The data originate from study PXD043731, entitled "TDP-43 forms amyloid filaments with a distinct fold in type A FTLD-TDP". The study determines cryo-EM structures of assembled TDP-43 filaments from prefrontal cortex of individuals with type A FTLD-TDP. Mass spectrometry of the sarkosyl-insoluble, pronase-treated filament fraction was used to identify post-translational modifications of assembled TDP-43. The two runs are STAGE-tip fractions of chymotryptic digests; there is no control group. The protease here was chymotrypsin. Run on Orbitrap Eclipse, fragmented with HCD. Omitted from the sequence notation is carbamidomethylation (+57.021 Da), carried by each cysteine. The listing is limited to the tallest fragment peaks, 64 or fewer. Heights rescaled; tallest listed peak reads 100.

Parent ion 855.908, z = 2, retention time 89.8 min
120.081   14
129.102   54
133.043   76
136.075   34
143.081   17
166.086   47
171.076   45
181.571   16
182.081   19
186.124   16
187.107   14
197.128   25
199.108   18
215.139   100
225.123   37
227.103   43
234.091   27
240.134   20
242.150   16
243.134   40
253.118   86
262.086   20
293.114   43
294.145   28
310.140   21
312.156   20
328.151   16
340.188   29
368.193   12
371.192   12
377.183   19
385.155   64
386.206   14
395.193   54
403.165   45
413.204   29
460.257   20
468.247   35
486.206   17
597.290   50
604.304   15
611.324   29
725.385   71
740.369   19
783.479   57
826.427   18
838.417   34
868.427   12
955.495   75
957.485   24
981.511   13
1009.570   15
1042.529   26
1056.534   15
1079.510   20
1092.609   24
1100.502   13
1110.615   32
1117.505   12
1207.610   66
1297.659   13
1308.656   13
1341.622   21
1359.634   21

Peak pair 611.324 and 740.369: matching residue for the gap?
The peaks are 129.045 apart, matching glutamate (E) with residue mass 129.043.

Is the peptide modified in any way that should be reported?
Modifications to report: none.

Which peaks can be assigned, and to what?
- 166.086: y1 +F
- 253.118: y2 +S
- 611.324: y5 +KMV
- 740.369: y6 +E
- 868.427: y7 +Q
- 981.511: y8 +L
- 1207.610: y10 +PE
- 604.304: y10^2
- 1308.656: y11 +T
- 243.134: b2 +EL
- 403.165: b3 +C
- 1100.502: b9
- 1359.634: b11 +KM
- 225.123: b2-18
- 385.155: b3-18
- 486.206: b4-18
- 1341.622: b11-18
- 215.139: a2
- 310.140: int. TPE-18
- 328.151: int. TPE
- 340.188: int. PEL
- 368.193: int. QEK-18
- 371.192: int. ELQ
- 386.206: int. QEK
- 468.247: int. PELQ
- 597.290: int. PELQE
- 725.385: int. PELQEK
- 120.081: Imm-F
- 133.043: Imm-C(cam)

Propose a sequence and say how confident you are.
ELCTPELQEKMVSF
Est. probability: 99%

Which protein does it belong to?
Ubiquitin carboxyl-terminal hydrolase 14 (USP14, P54578), residues 357 to 370.